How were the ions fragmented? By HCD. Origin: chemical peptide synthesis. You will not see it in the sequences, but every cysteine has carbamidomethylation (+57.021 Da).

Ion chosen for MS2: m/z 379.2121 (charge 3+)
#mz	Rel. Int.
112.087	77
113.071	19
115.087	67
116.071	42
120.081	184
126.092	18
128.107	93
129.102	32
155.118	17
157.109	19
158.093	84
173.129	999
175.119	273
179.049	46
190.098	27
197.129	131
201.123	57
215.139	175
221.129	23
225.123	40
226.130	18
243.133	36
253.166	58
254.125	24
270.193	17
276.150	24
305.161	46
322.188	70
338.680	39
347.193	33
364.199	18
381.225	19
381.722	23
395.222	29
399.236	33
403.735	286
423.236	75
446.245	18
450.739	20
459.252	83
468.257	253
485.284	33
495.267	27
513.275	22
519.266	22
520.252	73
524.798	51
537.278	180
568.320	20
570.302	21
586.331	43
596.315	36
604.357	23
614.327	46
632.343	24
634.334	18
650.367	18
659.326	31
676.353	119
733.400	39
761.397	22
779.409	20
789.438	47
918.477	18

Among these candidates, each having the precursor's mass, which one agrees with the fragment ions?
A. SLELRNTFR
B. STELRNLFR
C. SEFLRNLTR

The answer is SLELRNTFR, option A.

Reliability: 0.99
Fragment assignments: 112.087 [imm. R-NH3], 120.081 [imm. F], 157.109 [y1-H2O], 158.093 [y1-NH3], 173.129 [a2], 175.119 [y1], 201.123 [b2], 215.139 [int. LE-CO], 225.123 [int. LE-H2O], 243.133 [int. LE], 270.193 [int. LR], 305.161 [y2-NH3], 322.188 [y2], 338.680 [y5-NH3^2], 347.193 [y5^2], 381.225 [int. ELR-H2O], 395.222 [y6-NH3^2], 399.236 [int. ELR], 403.735 [y6^2], 423.236 [y3], 459.252 [y7-H2O^2], 468.257 [y7^2], 485.284 [int. LRNT], 513.275 [int. ELRN], 519.266 [y4-H2O], 520.252 [y4-NH3], 524.798 [y8^2], 537.278 [y4], 676.353 [y5-NH3], 789.438 [y6-NH3], 918.477 [y7-NH3]